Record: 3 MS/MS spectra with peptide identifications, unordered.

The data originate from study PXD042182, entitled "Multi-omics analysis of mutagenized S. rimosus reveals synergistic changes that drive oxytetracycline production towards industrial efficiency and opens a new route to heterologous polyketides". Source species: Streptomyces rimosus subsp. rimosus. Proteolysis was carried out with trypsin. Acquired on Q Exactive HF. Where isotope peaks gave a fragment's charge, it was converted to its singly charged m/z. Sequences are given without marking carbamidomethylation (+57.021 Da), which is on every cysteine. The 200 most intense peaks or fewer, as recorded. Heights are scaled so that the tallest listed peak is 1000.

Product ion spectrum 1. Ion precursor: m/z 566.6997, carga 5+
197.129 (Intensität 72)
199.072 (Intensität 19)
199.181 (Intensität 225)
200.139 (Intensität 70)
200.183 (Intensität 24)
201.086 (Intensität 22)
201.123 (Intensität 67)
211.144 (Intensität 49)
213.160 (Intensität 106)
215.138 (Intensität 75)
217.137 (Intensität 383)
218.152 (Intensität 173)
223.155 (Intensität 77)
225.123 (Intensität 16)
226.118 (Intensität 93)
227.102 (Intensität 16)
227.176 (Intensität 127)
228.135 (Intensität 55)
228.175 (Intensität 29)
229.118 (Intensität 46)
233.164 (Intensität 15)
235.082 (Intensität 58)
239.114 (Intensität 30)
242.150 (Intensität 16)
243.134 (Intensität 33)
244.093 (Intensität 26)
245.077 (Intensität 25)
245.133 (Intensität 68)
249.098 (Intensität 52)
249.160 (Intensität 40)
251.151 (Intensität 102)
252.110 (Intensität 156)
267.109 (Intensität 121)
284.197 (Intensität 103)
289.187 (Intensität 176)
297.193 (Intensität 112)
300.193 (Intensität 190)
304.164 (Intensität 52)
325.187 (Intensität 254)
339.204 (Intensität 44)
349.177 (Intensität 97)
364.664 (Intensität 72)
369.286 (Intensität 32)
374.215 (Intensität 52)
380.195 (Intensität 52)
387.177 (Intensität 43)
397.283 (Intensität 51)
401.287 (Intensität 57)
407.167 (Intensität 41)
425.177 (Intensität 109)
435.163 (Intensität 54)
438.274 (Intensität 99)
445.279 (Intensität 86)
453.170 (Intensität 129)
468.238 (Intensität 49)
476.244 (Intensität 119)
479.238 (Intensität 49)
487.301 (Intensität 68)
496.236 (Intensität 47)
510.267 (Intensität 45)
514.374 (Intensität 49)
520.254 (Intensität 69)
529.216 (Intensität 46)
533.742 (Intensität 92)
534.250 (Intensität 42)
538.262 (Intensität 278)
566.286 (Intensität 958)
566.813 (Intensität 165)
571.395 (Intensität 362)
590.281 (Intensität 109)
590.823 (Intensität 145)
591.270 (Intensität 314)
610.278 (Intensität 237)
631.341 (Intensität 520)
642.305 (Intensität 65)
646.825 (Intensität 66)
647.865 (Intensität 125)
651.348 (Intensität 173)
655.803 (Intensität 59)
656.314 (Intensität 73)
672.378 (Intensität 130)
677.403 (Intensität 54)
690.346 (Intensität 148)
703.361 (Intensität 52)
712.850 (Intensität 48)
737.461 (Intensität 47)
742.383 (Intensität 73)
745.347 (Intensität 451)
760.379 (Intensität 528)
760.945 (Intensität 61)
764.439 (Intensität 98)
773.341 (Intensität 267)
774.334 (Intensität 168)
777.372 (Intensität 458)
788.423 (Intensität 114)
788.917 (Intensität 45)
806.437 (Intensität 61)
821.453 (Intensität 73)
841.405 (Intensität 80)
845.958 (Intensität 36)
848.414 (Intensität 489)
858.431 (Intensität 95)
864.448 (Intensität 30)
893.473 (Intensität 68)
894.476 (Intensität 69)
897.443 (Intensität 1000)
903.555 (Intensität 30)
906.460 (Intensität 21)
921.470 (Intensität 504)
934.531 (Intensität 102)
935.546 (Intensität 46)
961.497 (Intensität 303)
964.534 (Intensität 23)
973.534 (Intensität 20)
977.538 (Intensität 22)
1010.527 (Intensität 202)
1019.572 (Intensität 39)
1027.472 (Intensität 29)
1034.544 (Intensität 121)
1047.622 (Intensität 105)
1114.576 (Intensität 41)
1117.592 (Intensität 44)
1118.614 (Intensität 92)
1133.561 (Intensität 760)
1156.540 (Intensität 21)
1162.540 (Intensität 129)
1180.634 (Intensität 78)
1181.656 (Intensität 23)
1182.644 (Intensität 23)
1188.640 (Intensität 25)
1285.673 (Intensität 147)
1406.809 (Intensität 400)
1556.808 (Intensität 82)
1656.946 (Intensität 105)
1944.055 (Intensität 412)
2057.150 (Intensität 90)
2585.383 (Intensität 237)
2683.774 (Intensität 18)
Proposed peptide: MLNHNYIGTEHILLGLIHEGEGVAAK, probability 0.99
Modified residues: none | Monoisotopic mass: 2828.4643 Da | Explained intensity: 37% | Backbone bonds with an ion: 16 of 25
Marked peaks:
y9	897.443
y8	760.379
y7	631.341
a6	745.347
y19	1944.055
y14	1406.809
a2	217.137
b6	773.341
y24	2585.383
b5	610.278
y10	1010.527
y3	289.187
y2	218.152
y12++	590.823
int. GTEH	425.177
y16	1656.946
int. LLG	284.197
y20	2057.150
y5	445.279
y12	1180.634
y8-H2O	742.383
y2-H2O	200.139
b2	245.133
y2-NH3	201.123
b11++	655.803
int. GVA	228.135
int. EHI	380.195
int. ILLG	397.283
a4	468.238
int. LNHN	479.238
b4	496.236
int. NHNY	529.216
b6++	387.177
b9-NH3	1027.472
int. GEG	244.093
int. VAA	242.150

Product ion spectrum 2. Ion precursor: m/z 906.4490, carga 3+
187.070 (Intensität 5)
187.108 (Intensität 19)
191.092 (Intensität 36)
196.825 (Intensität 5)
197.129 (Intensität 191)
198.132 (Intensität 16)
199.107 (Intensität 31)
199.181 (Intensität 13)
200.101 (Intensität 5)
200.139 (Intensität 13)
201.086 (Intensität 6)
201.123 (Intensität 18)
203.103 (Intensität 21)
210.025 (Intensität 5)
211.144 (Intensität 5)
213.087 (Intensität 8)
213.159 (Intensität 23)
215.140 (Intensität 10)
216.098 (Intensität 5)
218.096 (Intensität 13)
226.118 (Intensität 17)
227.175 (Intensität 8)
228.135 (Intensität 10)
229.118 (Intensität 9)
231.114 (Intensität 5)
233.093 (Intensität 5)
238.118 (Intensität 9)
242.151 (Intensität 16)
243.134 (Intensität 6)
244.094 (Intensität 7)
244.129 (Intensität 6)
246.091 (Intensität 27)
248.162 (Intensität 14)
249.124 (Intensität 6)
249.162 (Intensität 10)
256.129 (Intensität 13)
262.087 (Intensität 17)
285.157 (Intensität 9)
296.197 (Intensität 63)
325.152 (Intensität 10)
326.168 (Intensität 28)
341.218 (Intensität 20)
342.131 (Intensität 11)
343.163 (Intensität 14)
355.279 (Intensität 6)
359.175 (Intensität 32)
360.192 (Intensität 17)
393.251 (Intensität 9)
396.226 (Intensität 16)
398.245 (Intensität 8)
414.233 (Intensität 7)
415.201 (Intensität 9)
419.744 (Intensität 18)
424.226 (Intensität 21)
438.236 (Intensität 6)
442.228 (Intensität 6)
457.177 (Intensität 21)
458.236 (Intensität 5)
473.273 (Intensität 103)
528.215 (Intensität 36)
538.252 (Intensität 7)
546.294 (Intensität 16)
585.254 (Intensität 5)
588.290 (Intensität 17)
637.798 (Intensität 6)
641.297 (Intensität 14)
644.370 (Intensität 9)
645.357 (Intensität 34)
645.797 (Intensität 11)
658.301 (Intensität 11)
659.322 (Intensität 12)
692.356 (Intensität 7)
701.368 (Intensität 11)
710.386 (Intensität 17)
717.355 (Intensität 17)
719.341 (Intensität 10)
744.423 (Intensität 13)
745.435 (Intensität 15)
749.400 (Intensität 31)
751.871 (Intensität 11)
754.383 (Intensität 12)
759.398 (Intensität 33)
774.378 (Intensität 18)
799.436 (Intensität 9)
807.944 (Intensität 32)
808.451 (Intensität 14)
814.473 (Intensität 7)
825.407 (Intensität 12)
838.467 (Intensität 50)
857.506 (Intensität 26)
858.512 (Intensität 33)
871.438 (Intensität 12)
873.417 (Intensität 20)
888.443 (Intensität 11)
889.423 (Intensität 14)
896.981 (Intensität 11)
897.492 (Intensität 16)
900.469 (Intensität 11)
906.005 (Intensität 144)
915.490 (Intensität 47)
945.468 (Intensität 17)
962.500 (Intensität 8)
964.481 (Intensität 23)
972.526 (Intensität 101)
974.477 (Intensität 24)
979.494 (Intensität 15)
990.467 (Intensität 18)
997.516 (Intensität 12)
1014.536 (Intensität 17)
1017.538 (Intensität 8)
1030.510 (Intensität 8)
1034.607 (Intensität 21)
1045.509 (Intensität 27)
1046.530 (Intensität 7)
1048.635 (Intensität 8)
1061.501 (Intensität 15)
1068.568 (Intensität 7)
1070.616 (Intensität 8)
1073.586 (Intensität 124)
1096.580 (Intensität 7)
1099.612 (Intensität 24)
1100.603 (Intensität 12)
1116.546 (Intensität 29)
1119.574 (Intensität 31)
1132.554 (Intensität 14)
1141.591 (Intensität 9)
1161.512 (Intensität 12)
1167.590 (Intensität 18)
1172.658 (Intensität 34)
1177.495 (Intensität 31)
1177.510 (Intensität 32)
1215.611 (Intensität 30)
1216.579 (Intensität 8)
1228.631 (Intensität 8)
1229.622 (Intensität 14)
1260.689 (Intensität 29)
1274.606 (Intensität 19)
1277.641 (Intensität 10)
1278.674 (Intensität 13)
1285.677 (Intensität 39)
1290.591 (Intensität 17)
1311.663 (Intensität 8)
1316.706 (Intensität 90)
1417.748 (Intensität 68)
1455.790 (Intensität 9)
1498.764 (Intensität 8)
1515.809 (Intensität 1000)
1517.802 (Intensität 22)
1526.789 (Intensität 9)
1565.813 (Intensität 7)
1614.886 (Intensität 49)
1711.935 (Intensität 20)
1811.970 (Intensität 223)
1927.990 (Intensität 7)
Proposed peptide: NMITGAAQM(ox)DGAILVVAATDGPMPQTK, probability 0.90
Modified residues: oxidation on M9 | Monoisotopic mass: 2716.3234 Da | Explained intensity: 10% | Backbone bonds with an ion: 14 of 26
Marked peaks:
y4	473.273
b3	359.175
b12	1177.495
y12	1215.611
y11	1116.546
y10	1045.509
b2	246.091
y9	974.477
y8	873.417
b6	588.290
b13	1290.591
y2	248.162
a2	218.096
b7	659.322
y6	701.368
y4-H2O++	228.135

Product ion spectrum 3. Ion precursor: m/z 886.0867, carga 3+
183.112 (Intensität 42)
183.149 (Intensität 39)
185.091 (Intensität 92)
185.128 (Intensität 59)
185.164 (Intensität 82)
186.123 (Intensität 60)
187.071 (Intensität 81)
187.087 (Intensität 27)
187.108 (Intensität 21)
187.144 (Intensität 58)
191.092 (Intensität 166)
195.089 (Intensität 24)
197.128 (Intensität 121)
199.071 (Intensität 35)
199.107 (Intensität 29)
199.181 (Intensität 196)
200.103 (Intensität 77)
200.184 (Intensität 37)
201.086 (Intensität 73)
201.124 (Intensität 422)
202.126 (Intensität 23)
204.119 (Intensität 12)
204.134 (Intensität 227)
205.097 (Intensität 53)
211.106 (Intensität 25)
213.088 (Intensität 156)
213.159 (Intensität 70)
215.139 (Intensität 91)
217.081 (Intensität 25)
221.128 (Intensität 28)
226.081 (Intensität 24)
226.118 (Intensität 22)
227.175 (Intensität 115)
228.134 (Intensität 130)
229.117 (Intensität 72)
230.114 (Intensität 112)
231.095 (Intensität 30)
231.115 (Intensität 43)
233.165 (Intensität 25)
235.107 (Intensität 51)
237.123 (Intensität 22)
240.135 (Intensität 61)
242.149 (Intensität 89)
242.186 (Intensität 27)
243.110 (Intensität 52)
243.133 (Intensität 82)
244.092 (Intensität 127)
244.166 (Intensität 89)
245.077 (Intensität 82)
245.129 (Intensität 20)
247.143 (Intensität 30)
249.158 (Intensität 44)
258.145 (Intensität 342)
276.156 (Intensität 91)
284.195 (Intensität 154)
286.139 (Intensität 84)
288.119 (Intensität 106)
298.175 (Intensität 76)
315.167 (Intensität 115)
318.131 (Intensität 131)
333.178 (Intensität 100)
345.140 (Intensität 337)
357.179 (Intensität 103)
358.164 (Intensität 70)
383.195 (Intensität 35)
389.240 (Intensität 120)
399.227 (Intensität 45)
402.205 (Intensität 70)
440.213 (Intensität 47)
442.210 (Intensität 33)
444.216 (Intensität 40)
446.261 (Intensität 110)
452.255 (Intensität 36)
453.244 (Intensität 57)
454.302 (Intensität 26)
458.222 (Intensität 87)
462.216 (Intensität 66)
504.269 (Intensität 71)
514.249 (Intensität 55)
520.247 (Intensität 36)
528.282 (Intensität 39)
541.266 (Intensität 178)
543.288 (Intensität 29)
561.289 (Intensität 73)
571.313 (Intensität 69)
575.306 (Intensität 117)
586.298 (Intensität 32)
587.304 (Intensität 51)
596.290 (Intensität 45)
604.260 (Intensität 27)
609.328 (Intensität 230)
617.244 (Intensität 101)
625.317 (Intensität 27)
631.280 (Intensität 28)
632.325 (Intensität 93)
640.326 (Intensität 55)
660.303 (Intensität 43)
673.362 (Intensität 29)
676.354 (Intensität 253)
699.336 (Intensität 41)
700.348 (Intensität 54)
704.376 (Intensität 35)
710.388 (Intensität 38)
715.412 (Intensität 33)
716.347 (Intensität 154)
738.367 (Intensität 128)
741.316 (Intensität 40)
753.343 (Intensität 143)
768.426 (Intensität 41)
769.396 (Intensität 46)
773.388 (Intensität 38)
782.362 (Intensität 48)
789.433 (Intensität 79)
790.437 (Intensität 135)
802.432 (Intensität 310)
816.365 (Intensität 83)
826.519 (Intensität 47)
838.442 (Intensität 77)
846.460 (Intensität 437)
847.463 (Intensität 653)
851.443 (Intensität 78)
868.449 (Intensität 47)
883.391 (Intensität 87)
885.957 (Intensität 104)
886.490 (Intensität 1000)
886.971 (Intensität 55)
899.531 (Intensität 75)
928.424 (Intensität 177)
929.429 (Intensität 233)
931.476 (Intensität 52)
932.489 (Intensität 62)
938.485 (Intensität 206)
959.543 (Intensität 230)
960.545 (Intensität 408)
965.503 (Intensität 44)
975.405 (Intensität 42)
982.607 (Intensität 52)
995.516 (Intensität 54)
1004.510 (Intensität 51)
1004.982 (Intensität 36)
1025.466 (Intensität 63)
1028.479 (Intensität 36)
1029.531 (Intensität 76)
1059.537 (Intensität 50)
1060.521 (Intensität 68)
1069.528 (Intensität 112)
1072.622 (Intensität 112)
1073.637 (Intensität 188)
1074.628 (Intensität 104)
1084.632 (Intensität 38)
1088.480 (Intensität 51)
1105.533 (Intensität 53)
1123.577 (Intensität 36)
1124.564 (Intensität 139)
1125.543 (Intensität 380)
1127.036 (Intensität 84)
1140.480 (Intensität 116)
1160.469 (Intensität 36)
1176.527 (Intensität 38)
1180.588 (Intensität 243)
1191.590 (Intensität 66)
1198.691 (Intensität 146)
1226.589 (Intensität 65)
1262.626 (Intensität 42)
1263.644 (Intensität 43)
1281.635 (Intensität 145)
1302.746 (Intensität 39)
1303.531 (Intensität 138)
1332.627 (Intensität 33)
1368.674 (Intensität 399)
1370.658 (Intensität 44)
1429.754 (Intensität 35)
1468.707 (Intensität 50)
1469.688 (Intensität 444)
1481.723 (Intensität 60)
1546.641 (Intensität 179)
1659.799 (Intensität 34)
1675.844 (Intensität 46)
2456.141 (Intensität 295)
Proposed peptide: SLGFDENAFGHISTGGGASLEYLEGK, probability 0.99
Modified residues: none | Monoisotopic mass: 2655.2453 Da | Explained intensity: 18% | Backbone bonds with an ion: 13 of 25
Marked peaks:
b2	201.124
y14	1368.674
b3	258.145
y24	2456.141
y12	1180.588
y5	609.328
y2	204.134
y8	938.485
y13	1281.635
y6	738.367
y3-H2O	315.167
y4	446.261
y3	333.178
b3-H2O	240.135
y2-H2O	186.123
int. GGGA	243.110
y17	1675.844
b2-H2O	183.112
b5	520.247
b6-H2O	631.280
b2 isotope	202.126
y2-NH3	187.108